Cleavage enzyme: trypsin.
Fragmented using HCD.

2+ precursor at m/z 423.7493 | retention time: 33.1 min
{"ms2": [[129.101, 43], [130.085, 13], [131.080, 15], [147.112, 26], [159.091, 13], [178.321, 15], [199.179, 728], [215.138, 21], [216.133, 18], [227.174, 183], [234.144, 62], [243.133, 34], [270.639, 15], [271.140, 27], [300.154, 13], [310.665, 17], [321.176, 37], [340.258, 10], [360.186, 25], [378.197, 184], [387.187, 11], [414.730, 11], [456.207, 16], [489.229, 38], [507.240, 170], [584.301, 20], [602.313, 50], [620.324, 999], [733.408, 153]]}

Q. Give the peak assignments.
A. y6 = 620.324, a2 = 199.179, y4 = 378.197, b2 = 227.174, y5 = 507.240, y7 = 733.408, y2 = 234.144, y6-H2O = 602.313, y1-H2O = 129.101, y5-H2O = 489.229, y3 = 321.176, internal-LE = 243.133, y1 = 147.112, y4-H2O = 360.186, internal-LE-CO = 215.138, y2-H2O = 216.133, y6++ = 310.665, internal-LEG = 300.154, y1-NH3 = 130.085, internal-LEGS = 387.187, b3 = 340.258

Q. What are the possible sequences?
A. LILEGSSK 0.99